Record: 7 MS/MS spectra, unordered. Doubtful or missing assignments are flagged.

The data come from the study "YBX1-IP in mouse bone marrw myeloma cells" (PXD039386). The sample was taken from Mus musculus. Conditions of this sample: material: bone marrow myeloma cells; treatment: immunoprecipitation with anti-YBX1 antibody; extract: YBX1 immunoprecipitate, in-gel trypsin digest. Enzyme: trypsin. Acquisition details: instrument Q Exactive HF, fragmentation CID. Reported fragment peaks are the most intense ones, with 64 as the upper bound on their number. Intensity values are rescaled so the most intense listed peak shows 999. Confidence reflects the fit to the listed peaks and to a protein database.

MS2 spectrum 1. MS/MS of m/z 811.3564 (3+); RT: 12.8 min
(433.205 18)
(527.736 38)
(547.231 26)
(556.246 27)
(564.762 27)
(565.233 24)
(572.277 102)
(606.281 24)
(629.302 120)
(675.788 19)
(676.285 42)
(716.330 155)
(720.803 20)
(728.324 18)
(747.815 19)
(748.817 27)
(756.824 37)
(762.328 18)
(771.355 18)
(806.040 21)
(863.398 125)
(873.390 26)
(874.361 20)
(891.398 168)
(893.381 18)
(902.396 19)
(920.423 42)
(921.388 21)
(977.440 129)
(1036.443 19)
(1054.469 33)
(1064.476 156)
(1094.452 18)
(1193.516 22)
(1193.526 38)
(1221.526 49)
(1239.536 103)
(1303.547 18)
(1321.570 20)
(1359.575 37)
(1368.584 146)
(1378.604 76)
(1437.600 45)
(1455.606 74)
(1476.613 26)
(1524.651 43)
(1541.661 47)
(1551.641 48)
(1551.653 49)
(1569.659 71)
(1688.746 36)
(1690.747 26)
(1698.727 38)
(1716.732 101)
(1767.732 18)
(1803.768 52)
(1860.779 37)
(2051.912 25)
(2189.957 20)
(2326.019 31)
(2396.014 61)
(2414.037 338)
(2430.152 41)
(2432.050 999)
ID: QDHPSSMGVYGQESGGVSGPGENR (prob. 40%)
Precursor neutral mass: 2431.047 Da
Fragment ions: 547.231 -> b5-H2O; 565.233 -> b5; 572.277 -> y5; 629.302 -> y6; 716.330 -> y7; 893.381 -> b18-H2O++; 902.396 -> b18++; 921.388 -> b9-H2O; 1476.613 -> y15-NH3; 1688.746 -> a17; 1698.727 -> b17-H2O; 1716.732 -> b17; 1803.768 -> b18; 1860.779 -> b19; 2051.912 -> y21; 2432.050 -> p

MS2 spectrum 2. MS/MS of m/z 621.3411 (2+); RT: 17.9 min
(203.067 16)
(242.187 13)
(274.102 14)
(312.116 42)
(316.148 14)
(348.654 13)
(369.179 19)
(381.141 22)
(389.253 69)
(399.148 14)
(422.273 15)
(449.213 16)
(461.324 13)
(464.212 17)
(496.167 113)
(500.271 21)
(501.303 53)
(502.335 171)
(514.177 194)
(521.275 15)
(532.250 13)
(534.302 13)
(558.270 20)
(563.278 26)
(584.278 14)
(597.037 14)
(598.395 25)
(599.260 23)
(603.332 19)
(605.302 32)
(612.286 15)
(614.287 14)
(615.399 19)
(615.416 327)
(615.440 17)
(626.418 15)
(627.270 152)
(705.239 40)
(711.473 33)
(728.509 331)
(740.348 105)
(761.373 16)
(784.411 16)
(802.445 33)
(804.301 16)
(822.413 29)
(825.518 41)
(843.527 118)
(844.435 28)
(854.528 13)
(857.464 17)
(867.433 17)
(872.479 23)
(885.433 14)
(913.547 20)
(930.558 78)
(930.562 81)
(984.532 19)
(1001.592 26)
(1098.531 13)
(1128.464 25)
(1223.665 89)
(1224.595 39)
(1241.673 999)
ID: [Glu->pyro-Glu]-EEASDLLLNKK (prob. 75%)
Precursor neutral mass: 1240.668 Da
Fragment ions: 203.067 -> int SD; 274.102 -> int ASD; 312.116 -> b3; 316.148 -> int SDL; 381.141 -> b4-H2O; 389.253 -> y3; 399.148 -> b4; 422.273 -> y7++; 496.167 -> b5-H2O; 501.303 -> y9++; 502.335 -> y4; 514.177 -> b5; 598.395 -> y5-NH3; 615.416 -> y5; 627.270 -> b6; 711.473 -> y6-NH3; 728.509 -> y6; 740.348 -> b7; 825.518 -> y7-H2O; 843.527 -> y7; 913.547 -> y8-NH3; 930.562 -> y8; 1001.592 -> y9; 1241.673 -> p

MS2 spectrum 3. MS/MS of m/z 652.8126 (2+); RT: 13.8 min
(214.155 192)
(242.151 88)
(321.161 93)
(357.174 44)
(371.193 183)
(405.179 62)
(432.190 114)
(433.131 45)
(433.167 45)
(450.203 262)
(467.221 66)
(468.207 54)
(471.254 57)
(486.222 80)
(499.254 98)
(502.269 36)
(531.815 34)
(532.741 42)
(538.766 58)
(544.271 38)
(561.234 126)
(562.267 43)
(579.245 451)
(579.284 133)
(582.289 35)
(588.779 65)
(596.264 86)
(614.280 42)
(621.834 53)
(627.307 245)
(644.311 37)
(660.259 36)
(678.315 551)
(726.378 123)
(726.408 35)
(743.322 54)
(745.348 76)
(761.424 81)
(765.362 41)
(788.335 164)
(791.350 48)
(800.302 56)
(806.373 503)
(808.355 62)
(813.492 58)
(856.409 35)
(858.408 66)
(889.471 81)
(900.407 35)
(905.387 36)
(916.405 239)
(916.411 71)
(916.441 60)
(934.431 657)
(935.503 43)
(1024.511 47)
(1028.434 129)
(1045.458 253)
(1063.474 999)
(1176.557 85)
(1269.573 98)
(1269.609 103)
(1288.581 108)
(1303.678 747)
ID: no confident match
Precursor neutral mass: 1303.611 Da

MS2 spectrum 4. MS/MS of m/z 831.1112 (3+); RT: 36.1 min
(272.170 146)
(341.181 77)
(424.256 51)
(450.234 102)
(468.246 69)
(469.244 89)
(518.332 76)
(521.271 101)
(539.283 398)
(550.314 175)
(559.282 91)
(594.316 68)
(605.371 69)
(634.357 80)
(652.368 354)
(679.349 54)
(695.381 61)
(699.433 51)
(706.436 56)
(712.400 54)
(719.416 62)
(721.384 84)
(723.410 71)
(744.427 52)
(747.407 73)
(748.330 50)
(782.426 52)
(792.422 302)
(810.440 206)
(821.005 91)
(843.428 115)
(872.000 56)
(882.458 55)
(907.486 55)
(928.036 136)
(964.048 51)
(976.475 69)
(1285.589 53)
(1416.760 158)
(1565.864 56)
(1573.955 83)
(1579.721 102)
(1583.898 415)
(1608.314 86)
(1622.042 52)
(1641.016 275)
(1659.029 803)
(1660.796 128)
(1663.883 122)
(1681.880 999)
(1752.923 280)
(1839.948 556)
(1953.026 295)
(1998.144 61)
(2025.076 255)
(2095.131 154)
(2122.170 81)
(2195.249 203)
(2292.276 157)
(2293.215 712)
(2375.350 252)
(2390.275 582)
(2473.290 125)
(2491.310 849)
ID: TPPTAALSAPPPLISTLGGRPGS[Phospho]PR (prob. 80%)
Precursor neutral mass: 2490.312 Da
Fragment ions: 272.170 -> y2; 341.181 -> int PTAA; 450.234 -> b5-H2O; 468.246 -> b5; 518.332 -> int PPPLI; 521.271 -> b6-H2O; 539.283 -> b6; 605.371 -> int PPPLIS; 634.357 -> b7-H2O; 652.368 -> b7; 721.384 -> b8-H2O; 792.422 -> b9-H2O; 810.440 -> b9; 907.486 -> b10; 928.036 -> y19-H3PO4++; 976.475 -> y9; 1583.898 -> y16-H3PO4; 1663.883 -> y16-H2O; 1681.880 -> y16; 1752.923 -> y17; 1839.948 -> y18; 1953.026 -> y19; 2095.131 -> y21; 2122.170 -> b23-H3PO4; 2195.249 -> y23-H3PO4; 2292.276 -> y24-H3PO4; 2293.215 -> y23; 2390.275 -> y24; 2491.310 -> p

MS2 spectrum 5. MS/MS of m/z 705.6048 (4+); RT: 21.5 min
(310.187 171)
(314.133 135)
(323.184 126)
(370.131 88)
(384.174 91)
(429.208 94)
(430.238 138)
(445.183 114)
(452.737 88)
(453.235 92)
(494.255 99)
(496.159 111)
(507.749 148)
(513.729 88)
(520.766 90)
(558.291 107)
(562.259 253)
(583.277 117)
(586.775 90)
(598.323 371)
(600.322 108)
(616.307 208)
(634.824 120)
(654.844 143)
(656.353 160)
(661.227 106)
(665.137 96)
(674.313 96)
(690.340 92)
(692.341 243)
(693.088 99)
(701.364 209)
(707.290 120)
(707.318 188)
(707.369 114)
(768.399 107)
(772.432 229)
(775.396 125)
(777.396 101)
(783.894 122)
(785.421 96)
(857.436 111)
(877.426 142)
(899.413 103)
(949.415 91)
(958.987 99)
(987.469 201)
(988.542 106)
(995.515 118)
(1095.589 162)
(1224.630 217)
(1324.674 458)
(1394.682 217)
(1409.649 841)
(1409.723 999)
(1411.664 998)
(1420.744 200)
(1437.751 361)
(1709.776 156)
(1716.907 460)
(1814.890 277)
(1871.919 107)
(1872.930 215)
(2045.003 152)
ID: H[Carbamidomethyl]KPGAVQETTFELGGDVHSGTALPASR (prob. 20%); alternatively HK[Carbamidomethyl]PGAVQETTFELGGDVHSGTALPASR (prob. 10%); alternatively [Carbamidomethyl]-HKPGAVQETTFELGGDVHSGTALPASR (prob. 5%)
The fragments leave the site open.
Precursor neutral mass: 2818.390 Da
Fragment ions for the leading candidate: 323.184 -> b2; 430.238 -> y4; 452.737 -> b8++; 453.235 -> b8++ 13C; 494.255 -> b9-H2O++; 701.364 -> p-NH3++++; 772.432 -> y8; 775.396 -> y16-NH3++; 783.894 -> y16++; 857.436 -> y17++; 1095.589 -> y11; 1324.674 -> y14; 1420.744 -> y15-NH3; 1437.751 -> y15; 1814.890 -> y18; 2045.003 -> y20

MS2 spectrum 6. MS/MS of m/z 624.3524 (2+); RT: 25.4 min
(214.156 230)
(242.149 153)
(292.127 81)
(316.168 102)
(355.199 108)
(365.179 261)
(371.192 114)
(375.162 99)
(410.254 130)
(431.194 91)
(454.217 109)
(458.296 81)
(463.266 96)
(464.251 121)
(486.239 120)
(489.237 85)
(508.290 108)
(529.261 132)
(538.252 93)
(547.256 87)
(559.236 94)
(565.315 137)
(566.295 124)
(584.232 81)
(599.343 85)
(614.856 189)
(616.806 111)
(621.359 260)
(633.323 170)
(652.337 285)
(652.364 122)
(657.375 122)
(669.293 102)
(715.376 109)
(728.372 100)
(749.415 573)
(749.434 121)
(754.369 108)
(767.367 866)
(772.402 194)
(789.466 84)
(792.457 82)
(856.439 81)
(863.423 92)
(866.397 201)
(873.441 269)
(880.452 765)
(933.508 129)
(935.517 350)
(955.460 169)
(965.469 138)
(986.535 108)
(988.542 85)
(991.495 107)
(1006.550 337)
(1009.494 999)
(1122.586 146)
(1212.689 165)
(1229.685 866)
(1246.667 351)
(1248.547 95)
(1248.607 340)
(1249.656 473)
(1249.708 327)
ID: QLASVQYTLPK (prob. 99%)
Calculated monoisotopic mass: 1246.6921 Da; Mass error: -1.5 ppm; Explained intensity: 20%; Cleavages seen: 5 of 10; Precursor neutral mass: 1246.690 Da
Fragment ions: 214.156 -> a2; 242.149 -> b2; 458.296 -> y4; 621.359 -> y5; 749.415 -> y6; 772.402 -> b7-H2O; 873.441 -> b8-H2O; 935.517 -> y8; 986.535 -> b9-H2O; 988.542 -> y9-H2O; 1006.550 -> y9

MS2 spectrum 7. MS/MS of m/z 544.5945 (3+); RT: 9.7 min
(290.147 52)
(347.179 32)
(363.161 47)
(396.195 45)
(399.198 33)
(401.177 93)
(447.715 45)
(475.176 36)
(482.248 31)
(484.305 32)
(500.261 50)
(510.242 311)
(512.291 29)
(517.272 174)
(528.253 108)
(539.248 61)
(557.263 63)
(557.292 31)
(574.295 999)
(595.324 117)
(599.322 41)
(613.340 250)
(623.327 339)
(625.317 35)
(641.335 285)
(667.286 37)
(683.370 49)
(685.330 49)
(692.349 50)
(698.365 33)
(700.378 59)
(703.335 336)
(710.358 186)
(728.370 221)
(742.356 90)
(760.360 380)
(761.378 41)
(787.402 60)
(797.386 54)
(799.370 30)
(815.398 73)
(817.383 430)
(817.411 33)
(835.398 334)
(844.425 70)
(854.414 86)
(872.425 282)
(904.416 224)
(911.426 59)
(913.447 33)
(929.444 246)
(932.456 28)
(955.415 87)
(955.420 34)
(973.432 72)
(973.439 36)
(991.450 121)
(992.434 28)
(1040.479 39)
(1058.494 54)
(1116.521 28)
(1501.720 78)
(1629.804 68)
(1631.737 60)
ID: EGGR[Methyl]GGISSGGEGVQDR (prob. 45%); alternatively E[Methyl]GGRGGISSGGEGVQDR (prob. 40%)
The fragments leave the site open.
Precursor neutral mass: 1630.762 Da
Fragment ions for the leading candidate: 290.147 -> y2; 396.195 -> b4-H2O; 399.198 -> b9-H2O++; 401.177 -> y3-NH3; 500.261 -> a6; 510.242 -> b6-H2O; 517.272 -> y4; 528.253 -> b6; 557.263 -> y5-NH3; 574.295 -> y5; 613.340 -> a7; 623.327 -> b7-H2O; 641.335 -> b7; 685.330 -> y6-H2O; 700.378 -> a8; 703.335 -> y6; 710.358 -> b8-H2O; 728.370 -> b8; 742.356 -> y7-H2O; 760.360 -> y7; 787.402 -> a9; 797.386 -> b9-H2O; 799.370 -> y8-H2O; 815.398 -> b9; 817.383 -> y8; 844.425 -> a10; 854.414 -> b10-H2O; 872.425 -> b10; 904.416 -> y9; 911.426 -> b11-H2O; 929.444 -> b11; 973.432 -> y10-H2O; 991.450 -> y10; 1040.479 -> b12-H2O; 1058.494 -> b12